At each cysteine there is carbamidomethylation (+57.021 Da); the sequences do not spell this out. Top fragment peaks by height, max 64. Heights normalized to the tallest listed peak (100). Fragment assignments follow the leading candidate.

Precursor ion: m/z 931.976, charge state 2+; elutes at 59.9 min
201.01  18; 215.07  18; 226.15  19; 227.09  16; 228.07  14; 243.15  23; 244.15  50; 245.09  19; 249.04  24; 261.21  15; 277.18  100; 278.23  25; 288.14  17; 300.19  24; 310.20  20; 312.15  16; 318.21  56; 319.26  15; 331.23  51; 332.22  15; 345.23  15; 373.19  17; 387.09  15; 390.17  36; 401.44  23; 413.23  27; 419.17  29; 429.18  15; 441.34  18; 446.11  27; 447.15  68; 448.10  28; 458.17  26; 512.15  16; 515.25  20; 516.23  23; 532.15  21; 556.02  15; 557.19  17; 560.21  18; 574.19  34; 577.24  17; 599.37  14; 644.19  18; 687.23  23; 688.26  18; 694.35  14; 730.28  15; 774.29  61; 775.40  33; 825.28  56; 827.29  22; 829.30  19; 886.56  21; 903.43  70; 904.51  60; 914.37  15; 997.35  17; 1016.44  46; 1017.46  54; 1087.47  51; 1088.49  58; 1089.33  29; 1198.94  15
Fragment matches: {"244.15": "y2 +PK", "331.23": "y3 +S", "446.11": "y4 +D", "574.19": "y5 +Q", "687.23": "y6 +L", "774.29": "y7 +S", "903.43": "y8 +E", "1016.44": "y9 +I", "1087.47": "y10 +A", "318.21": "b3 +GIF", "447.15": "b4 +E", "560.21": "b5 +L", "226.15": "y2-H2O", "557.19": "y5-NH3", "300.19": "b3-H2O", "429.18": "b4-H2O", "829.30": "b8-H2O", "419.17": "a4", "532.15": "a5", "448.10": "b4 13C", "775.40": "y7 13C"}
First choice: GIFELSEAIESLQDSPK (confidence 99%)
Modified residues: none | Formula: C82H131N19O30 | Bond coverage: 12 of 16 | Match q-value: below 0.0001 | Protein match: Putative teichuronic acid biosynthesis glycosyltransferase TuaC (tuaC, O32272) | Protein positions: 233-249 | Protein's organism: Bacillus subtilis | Order taken from the database: G1-F3, S6-E7, P16-K17

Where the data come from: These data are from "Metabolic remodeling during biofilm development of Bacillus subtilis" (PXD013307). Origin (species): Bacillus subtilis subsp. subtilis NCIB 3610 = ATCC 6051 = DSM 10. Digest: trypsin. Fragmentation | HCD. Fragment m/z values are accurate only to about 0.5.